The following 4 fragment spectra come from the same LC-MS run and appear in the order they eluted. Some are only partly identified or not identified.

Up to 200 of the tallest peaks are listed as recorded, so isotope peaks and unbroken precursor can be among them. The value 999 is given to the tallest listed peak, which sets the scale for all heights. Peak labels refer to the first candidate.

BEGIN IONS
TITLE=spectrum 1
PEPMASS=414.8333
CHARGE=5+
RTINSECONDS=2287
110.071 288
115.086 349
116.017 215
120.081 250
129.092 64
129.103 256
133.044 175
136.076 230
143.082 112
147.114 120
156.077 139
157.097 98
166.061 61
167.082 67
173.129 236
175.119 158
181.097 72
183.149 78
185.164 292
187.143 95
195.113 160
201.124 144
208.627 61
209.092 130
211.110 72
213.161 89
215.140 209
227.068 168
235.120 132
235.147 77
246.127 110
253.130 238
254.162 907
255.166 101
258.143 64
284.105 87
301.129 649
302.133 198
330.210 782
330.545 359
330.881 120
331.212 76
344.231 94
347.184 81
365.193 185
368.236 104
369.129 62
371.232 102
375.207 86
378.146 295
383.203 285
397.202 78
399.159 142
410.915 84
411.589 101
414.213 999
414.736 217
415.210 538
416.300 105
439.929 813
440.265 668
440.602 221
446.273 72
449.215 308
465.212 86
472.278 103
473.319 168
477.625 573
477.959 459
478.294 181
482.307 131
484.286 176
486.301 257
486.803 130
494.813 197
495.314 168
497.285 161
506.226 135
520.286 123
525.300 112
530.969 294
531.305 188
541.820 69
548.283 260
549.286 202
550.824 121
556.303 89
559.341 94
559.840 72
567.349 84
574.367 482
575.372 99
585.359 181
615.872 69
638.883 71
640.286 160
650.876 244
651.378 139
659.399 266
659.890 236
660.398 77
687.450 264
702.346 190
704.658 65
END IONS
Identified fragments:
* 175.119 = y1 +R
* 482.307 = y4 +PLP
* 368.236 = y6++ +PR
* 494.813 = y8++ +PR
* 330.210 = y8+++
* 559.341 = y9++ +E
* 615.872 = y10++ +L
* 410.915 = y10+++
* 659.399 = y11++ +S
* 439.929 = y11+++
* 477.625 = y12+++ +I
* 530.969 = y13+++ +C[+57.0215]
* 254.162 = b2 +RP
* 383.203 = b3 +E
* 640.286 = b5 +PC[+57.0215]
* 486.301 = y8-NH3++
* 550.824 = y9-NH3++
* 650.876 = y11-NH3++
* 365.193 = b3-H2O
* 133.044 = imm(C(cam))
* 255.166 = b2 M+1
* 330.545 = y8+++ M+1
* 330.881 = y8+++ M+2
* 440.265 = y11+++ M+1
* 440.602 = y11+++ M+2
* 477.959 = y12+++ M+1
* 478.294 = y12+++ M+2
* 486.803 = y8-NH3++ M+1
* 495.314 = y8++ M+1
* 531.305 = y13+++ M+1
* 559.840 = y9++ M+1
* 651.378 = y11-NH3++ M+1
Top candidate: RPEPC[+57.0215]ISLEPRPRPLPR
Estimated confidence: confident
Modified residues: carbamidomethylation on C5 | Calculated mass: 2069.1316 Da

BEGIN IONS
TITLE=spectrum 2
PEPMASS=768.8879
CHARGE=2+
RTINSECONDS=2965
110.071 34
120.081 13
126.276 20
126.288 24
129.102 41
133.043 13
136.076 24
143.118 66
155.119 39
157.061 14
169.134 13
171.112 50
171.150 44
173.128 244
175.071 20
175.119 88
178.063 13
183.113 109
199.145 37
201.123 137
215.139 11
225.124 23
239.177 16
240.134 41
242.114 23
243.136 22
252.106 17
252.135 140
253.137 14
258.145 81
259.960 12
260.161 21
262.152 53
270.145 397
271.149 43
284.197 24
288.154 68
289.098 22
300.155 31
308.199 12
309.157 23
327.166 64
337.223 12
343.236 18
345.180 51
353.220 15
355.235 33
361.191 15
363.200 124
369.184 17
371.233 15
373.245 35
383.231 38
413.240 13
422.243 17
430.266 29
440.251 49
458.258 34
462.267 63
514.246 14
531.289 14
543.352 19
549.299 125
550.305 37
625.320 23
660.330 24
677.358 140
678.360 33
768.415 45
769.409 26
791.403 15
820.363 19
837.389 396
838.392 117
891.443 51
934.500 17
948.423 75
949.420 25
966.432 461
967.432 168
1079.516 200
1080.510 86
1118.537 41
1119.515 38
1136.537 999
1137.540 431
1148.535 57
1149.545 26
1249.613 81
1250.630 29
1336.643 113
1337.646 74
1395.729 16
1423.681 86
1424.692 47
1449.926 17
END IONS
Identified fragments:
* 175.119 = y1 +R
* 262.152 = y2 +S
* 363.200 = y3 +T
* 462.267 = y4 +V
* 549.299 = y5 +S
* 677.358 = y6 +Q
* 837.389 = y7 +C[+57.0215]
* 966.432 = y8 +E
* 1079.516 = y9 +L
* 1136.537 = y10 +G
* 1249.613 = y11 +I
* 625.320 = y11++
* 1336.643 = y12 +S
* 1423.681 = y13 +S
* 201.123 = b2 +IS
* 288.154 = b3 +S
* 458.258 = b5 +IG
* 531.289 = y5-H2O
* 660.330 = y6-NH3
* 820.363 = y7-NH3
* 948.423 = y8-H2O
* 1119.515 = y10-NH3
* 183.113 = b2-H2O
* 270.145 = b3-H2O
* 383.231 = b4-H2O
* 440.251 = b5-H2O
* 173.128 = a2
* 260.161 = a3
* 430.266 = a5
* 143.118 = int(IG-CO)
* 157.061 = int(SS-H2O)
* 171.112 = int(IG)
* 175.071 = int(SS)
* 215.139 = int(LE-CO)
* 225.124 = int(LE-H2O)
* 240.134 = int(SIG-H2O)
* 243.136 = int(LE)
* 258.145 = int(SIG)
* 284.197 = int(IGL)
* 289.098 = int(C[+57.0215]Q)
* 300.155 = int(GLE)
* 345.180 = int(SSIG)
* 413.240 = int(IGLE)
* 133.043 = imm(C(cam))
* 271.149 = b3-H2O M+1
* 550.305 = y5 M+1
* 678.360 = y6 M+1
* 838.392 = y7 M+1
* 949.420 = y8-H2O M+1
* 967.432 = y8 M+1
* 1080.510 = y9 M+1
* 1137.540 = y10 M+1
* 1337.646 = y12 M+1
* 1424.692 = y13 M+1
Top candidate: ISSIGLEC[+57.0215]QSVTSR
Estimated confidence: confident
Modified residues: carbamidomethylation on C8 | Calculated mass: 1535.7614 Da

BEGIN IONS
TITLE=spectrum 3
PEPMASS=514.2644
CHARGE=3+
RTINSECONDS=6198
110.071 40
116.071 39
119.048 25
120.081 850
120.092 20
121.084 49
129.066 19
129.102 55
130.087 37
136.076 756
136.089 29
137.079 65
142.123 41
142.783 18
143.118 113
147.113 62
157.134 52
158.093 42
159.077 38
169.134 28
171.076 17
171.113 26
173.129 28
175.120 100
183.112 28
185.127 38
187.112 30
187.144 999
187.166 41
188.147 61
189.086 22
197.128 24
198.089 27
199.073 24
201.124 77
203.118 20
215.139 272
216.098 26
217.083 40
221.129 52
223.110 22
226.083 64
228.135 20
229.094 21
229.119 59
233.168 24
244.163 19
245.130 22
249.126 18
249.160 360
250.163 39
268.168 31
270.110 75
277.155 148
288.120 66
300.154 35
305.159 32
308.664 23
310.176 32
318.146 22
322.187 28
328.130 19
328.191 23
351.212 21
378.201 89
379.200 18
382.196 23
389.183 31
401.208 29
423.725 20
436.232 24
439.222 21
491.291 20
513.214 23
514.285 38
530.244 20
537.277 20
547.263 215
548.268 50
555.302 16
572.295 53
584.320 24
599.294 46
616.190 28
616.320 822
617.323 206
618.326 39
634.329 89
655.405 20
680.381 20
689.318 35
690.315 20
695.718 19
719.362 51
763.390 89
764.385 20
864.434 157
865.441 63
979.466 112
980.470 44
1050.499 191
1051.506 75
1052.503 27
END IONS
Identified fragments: no assignments
Top candidate: no peptide assigned

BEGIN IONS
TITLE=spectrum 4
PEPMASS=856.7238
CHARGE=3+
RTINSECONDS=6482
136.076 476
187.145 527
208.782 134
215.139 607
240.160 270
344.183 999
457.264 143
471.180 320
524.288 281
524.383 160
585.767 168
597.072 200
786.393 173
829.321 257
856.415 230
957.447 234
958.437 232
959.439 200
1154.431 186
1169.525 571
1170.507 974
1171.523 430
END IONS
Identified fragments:
* 524.288 = y4
* 786.393 = y6 +FN[+0.9840]
* 958.437 = y8 +GD
* 1170.507 = y10 +PD
* 585.767 = y10++
* 215.139 = b2 +TL
* 344.183 = b3 +E
* 457.264 = b4 +I
* 187.145 = a2
* 136.076 = imm(Y)
* 959.439 = y8 M+1
Top candidate: TLEIP[+15.9949]GNSDPNMIPDGDFN[+0.9840]SYVR
Estimated confidence: possible
Could also be: TLEIPGNSDPNM[+15.9949]IPDGDFN[+0.9840]SYVR - unlikely
The peaks do not settle the modification site.

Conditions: Species of origin: Homo sapiens. Experimental condition: material: urine; method: Orbitrap Exploris 480, FAIMS 3 compensation voltages, 180 min gradient. Digestion: trypsin. MS2 fragmentation method: HCD.